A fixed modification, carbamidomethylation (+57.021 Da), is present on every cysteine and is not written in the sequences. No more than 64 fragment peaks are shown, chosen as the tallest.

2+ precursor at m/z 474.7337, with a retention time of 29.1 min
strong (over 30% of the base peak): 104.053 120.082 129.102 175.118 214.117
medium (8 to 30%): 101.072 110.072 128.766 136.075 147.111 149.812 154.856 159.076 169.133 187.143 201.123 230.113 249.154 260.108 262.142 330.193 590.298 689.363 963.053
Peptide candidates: {"GAMVAAWDK": "99%"}
Explained intensity: 33%; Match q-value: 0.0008; Measured neutral mass: 947.453 Da; Order not shown by the fragments: G1-M3, A5-W7
Fragment annotation:
  101.072 a2
  104.053 imm. M
  129.102 y1-H2O
  147.111 y1
  260.108 b3
  262.142 y2
  590.298 y5
  689.363 y6

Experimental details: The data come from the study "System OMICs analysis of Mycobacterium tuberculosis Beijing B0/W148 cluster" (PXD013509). organism=Mycobacterium tuberculosis. Proteogenomic and multi-omics characterisation of Mycobacterium tuberculosis strain RUS_B0, a representative of the Beijing B0/W148 cluster, compared with reference strain H37Rv. Label-free proteomics of cultured cells was combined with genome and RNA-seq data to find expression differences, correct gene start sites and identify new genes; the H37Rv proteome came from a separate dataset. Sample conditions: material: cells; medium: Middlebrook 7H9 with OADC; extract: whole-cell lysate, in-gel trypsin digest. The peptides come from proteins digested with trypsin. Acquisition instrument: Q Exactive.